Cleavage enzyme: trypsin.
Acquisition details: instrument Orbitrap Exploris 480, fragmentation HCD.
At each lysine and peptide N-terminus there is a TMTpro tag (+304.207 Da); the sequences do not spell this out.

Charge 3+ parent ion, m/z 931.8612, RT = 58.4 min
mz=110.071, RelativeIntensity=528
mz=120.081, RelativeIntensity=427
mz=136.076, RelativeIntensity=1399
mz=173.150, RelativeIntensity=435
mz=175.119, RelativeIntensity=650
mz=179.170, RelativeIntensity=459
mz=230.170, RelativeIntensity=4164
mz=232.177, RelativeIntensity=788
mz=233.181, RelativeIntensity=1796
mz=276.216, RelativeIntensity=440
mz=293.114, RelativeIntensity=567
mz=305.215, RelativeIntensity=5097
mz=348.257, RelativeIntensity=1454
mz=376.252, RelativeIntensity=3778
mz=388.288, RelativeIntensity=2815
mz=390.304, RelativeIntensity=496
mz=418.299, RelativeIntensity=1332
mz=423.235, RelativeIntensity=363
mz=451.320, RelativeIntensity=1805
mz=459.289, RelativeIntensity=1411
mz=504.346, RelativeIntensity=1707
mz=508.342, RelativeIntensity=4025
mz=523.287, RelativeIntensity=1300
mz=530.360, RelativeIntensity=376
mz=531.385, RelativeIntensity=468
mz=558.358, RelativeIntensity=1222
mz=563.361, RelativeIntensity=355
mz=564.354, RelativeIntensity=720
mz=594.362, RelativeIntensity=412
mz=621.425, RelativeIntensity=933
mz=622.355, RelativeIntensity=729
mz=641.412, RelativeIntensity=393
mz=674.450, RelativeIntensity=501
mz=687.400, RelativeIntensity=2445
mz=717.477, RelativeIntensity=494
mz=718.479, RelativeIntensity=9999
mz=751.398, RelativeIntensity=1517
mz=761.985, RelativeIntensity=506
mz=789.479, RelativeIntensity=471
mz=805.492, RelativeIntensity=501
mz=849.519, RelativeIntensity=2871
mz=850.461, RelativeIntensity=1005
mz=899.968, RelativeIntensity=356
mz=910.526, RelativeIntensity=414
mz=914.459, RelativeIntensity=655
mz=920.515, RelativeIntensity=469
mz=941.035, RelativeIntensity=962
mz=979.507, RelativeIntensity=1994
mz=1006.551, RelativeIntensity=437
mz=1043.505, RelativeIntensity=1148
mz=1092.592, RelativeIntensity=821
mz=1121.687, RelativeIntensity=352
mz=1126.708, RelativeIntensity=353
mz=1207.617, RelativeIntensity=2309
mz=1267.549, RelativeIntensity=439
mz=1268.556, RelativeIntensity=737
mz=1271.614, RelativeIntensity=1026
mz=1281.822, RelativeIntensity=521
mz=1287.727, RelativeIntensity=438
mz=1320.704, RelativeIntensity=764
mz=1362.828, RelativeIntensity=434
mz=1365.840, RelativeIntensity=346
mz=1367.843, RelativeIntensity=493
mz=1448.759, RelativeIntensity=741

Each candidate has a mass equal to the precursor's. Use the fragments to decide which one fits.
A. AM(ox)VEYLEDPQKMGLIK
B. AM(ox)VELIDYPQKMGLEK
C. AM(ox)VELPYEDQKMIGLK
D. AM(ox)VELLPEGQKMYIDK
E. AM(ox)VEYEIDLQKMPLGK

Option E. Matched b and y ions stand at 8 for A, 6 for B, 6 for C, 5 for D and 15 for E.

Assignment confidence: 0.99
Interpreted peaks:
136.076  imm(Y)
293.114  int. EY
305.215  intact tag
348.257  a1
376.252  b1
451.320  y1
459.289  b2-CH4SO
508.342  y2
523.287  b2
558.358  b3-CH4SO
564.354  int. KM
594.362  a3
621.425  y3
622.355  b3
641.412  y6++
674.450  int. LQK
687.400  b4-CH4SO
718.479  y4
751.398  b4
761.985  y8++
789.479  int. DLQK
805.492  int. LQKM
849.519  y5
850.461  b5-CH4SO
910.526  p-CH4SO+++
914.459  b5
979.507  b6-CH4SO
1043.505  b6
1092.592  b7-CH4SO
1207.617  b8-CH4SO
1271.614  b8
1281.822  y6
1320.704  b9-CH4SO
1448.759  b10-CH4SO